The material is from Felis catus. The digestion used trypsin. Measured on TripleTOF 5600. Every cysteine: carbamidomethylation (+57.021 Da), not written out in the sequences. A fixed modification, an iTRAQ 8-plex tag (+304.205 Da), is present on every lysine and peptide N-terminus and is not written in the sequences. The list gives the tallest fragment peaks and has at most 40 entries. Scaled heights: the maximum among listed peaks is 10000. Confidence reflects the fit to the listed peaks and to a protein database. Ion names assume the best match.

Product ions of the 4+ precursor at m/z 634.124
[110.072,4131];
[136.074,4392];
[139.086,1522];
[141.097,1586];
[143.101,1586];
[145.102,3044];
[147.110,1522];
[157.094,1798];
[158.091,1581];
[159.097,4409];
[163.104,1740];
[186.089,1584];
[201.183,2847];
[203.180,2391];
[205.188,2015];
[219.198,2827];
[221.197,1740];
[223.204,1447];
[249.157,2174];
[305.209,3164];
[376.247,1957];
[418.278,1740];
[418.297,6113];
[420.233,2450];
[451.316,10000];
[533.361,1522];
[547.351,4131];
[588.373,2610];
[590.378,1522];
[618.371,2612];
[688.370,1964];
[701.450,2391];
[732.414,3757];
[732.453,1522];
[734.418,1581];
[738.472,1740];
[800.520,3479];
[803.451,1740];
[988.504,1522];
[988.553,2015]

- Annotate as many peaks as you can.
  immonium H = 110.072, immonium Y = 136.074, internal GV = 157.094, tag ion = 305.209, b1 = 418.297, y1 = 451.316, y2 = 588.373, a3 = 590.378, b3 = 618.371, y3 = 701.450, b4 = 732.414, y4 = 800.520, b5 = 803.451, b7 = 988.553

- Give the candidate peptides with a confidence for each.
  #1 IEANAGQLYLTGVVVLHK [very strong, 99%]

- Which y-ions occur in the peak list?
  y1, y2, y3 and y4.

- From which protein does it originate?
  U4/U6 small nuclear ribonucleoprotein Prp3 (PRPF3, A0ABI7Y777), residues 560 to 577.

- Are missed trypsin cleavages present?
  Missed cleavages: none.

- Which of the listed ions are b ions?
  b1, b3, b4, b5 and b7.